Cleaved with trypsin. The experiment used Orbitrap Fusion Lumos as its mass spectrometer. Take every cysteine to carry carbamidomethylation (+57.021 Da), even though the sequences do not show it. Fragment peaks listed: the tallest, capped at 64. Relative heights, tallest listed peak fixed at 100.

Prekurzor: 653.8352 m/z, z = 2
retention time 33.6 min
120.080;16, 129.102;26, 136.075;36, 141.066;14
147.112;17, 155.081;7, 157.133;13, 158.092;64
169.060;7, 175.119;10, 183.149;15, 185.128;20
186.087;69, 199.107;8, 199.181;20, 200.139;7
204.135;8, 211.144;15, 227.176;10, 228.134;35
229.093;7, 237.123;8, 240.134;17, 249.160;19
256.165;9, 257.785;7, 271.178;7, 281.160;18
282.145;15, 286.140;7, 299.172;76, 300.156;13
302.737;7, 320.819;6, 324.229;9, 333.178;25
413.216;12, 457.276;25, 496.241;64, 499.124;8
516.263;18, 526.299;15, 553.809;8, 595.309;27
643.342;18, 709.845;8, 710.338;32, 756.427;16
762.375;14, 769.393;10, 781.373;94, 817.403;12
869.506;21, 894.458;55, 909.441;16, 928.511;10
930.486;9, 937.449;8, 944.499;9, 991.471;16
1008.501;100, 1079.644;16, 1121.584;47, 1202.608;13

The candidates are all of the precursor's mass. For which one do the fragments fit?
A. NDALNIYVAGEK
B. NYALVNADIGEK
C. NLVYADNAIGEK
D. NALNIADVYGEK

D, that is, NALNIADVYGEK.

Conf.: confident
Annotation: 147.112 = y1+, 333.178 = y3+, 496.241 = y4+, 595.309 = y5+, 710.338 = y6+, 781.373 = y7+, 894.458 = y8+, 1008.501 = y9+, 1121.584 = y10+, 186.087 = b2+, 299.172 = b3+, 413.216 = b4+, 526.299 = b5+, 129.102 = y1-H2O+, 991.471 = y9-NH3+, 169.060 = b2-NH3+, 281.160 = b3-H2O+, 282.145 = b3-NH3+, 158.092 = a2+, 271.178 = a3+, 157.133 = int AL-CO, 185.128 = int AL, 200.139 = int LN-CO, 228.134 = int LN, 286.140 = int ADV, 300.156 = int IAD, 136.075 = immonium Y